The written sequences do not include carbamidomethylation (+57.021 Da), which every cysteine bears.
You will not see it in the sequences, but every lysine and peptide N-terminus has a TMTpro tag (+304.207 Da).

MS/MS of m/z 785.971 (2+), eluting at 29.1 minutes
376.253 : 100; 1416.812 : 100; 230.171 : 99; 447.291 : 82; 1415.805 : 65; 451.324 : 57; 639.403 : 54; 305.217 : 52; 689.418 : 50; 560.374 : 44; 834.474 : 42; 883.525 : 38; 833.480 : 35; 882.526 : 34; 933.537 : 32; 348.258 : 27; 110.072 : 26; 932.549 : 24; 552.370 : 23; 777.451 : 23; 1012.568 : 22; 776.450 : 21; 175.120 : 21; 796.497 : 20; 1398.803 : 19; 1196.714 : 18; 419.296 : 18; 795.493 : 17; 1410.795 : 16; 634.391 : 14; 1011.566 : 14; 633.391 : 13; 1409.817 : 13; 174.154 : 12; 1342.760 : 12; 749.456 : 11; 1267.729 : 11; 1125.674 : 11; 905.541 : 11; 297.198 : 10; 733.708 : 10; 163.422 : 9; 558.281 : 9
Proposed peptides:
  AALESGVSTK - 99%
Modified residues: only the fixed ones | Elemental formula: C56[13C]14H121N13[15N]4O22 | Explained intensity: 50% | Cleavages seen: 9 of 9 | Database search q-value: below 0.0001 | Protein match: MAGUK p55 subfamily member 2 (Mpp2, Q9WV34) | Residues: 482-491 | Measured neutral mass: 1569.927 Da | Residues the ladder does not order: none
Fragment annotation: 451.324 -> y1, 552.370 -> y2, 639.403 -> y3, 795.493 -> y5, 882.526 -> y6, 1011.566 -> y7, 376.253 -> b1, 447.291 -> b2, 560.374 -> b3, 689.418 -> b4, 776.450 -> b5, 833.480 -> b6, 932.549 -> b7, 348.258 -> a1, 419.296 -> a2, 777.451 -> p-17^2, 305.217 -> whole tag

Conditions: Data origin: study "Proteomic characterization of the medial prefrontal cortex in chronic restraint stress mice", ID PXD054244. The sample material stems from Mus musculus. Sample details: material: medial prefrontal cortex. Proteolysis was carried out with trypsin. The instrument was Orbitrap Fusion Lumos.